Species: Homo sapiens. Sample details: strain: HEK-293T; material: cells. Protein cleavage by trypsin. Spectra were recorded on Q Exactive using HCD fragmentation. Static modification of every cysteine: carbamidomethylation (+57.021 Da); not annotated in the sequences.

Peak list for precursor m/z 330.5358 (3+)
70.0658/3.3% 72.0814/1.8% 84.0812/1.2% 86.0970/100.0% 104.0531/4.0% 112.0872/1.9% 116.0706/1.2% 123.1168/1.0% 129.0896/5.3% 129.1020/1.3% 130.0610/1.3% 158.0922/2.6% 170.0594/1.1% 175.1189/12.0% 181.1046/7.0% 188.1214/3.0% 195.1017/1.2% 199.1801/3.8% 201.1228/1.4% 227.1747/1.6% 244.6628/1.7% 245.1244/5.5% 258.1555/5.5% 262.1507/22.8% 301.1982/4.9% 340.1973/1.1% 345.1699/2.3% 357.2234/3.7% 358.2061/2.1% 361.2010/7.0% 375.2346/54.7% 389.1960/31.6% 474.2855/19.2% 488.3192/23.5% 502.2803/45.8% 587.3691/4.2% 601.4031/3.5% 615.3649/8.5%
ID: RTMLLLSR [99%]
Theoretical neutral mass: 988.5852 Da; Precursor error: +0.4 ppm; Matched intensity: 92%; Bonds covered: 6 of 7; Species: Homo sapiens; Neutral mass: 988.586 Da; Stretches of unproven order: R1-T2
Marked peaks: {"86.0970": "imm L/I", "104.0531": "imm M", "112.0872": "imm R-NH3", "158.0922": "y1-NH3", "175.1189": "y1", "188.1214": "y3++", "195.1017": "b3++", "199.1801": "int. LL-CO", "201.1228": "int. LS", "227.1747": "int. LL", "244.6628": "y4++", "245.1244": "y2-NH3", "258.1555": "b2", "262.1507": "y2", "357.2234": "y3-H2O", "358.2061": "y3-NH3", "361.2010": "a3", "375.2346": "y3", "389.1960": "b3", "474.2855": "a4", "488.3192": "y4", "502.2803": "b4", "587.3691": "a5", "601.4031": "y5", "615.3649": "b5"}